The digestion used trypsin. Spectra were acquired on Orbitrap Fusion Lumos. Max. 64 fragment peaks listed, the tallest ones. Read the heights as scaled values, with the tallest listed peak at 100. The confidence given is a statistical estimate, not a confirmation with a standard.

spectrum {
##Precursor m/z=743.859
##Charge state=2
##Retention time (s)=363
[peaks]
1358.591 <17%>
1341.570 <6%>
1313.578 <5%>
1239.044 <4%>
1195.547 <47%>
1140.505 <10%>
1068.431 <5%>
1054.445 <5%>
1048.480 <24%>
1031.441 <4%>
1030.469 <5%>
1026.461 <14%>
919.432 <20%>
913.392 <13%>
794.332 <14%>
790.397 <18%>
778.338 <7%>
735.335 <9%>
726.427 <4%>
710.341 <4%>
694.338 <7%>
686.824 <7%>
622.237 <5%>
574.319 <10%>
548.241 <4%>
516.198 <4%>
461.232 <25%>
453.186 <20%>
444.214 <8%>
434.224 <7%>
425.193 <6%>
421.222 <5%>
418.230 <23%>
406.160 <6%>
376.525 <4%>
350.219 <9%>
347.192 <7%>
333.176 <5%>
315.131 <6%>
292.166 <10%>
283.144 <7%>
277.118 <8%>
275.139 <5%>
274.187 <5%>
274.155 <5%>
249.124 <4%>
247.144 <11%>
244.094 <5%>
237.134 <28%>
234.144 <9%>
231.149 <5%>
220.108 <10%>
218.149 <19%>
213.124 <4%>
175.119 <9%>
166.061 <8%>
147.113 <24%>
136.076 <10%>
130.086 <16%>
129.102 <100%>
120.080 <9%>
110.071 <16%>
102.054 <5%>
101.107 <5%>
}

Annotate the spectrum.
a1 (101.107), imm. E (102.054), imm. F (120.080), y1-H2O (129.102), y1-NH3 (130.086), imm. Y (136.076), y1 (147.113), y2 (218.149), internal NE (244.094), internal FE-CO (249.124), b2-H2O (274.155), b2-NH3 (275.139), internal FE (277.118), b2 (292.166), internal NEA (315.131), y3 (347.192), internal FEE (406.160), b3-H2O (421.222), y4-NH3 (444.214), y4 (461.232), y5 (574.319), precursor-NH3²⁺ (735.335), y7 (790.397), b7 (913.392), y8 (919.432), b8 (1026.461), y9-H2O (1030.469), y9-NH3 (1031.441), y9 (1048.480), b9 (1140.505), y10 (1195.547), y11-NH3 (1341.570), y11 (1358.591)

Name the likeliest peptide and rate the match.
KYFEESEINEAK (99%)